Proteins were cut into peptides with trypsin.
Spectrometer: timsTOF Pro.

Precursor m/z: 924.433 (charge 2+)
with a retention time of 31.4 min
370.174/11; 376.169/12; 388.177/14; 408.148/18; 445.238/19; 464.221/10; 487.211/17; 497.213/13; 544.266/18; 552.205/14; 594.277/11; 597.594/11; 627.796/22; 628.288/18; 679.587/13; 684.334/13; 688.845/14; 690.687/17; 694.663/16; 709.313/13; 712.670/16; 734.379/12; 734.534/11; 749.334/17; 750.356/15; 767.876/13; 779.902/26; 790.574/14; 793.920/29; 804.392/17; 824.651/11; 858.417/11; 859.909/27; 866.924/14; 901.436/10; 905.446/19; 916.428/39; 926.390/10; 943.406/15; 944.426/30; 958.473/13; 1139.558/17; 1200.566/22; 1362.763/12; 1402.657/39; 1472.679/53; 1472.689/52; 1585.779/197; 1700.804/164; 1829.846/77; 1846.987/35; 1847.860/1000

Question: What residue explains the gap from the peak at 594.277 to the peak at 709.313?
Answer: The observed gap, 115.036, agrees with the residue mass of aspartate (D), 115.027.

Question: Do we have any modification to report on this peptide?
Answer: Negative.

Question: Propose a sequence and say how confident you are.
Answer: DGAATAYVRPHDFALDE, probability 0.99

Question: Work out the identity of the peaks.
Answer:
* 376.169 = y3
* 487.211 = b6
* 497.213 = internal-PHDF
* 594.277 = y5
* 627.796 = b12++
* 709.313 = y6
* 749.334 = b8
* 858.417 = y16-NH3++
* 866.924 = y16++
* 905.446 = b9
* 943.406 = y8
* 1139.558 = b11
* 1472.689 = b14
* 1585.779 = b15
* 1700.804 = b16
* 1847.860 = precursor

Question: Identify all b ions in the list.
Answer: b6, b8, b9, b11, b12, b14, b15 and b16.

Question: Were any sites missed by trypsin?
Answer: No site was missed.

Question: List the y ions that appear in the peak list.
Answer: y3, y5, y6, y8 and y16.

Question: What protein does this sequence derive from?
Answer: Sulfate/thiosulfate import ATP-binding protein CysA (cysA, Q9A7X1), residues 266 to 282.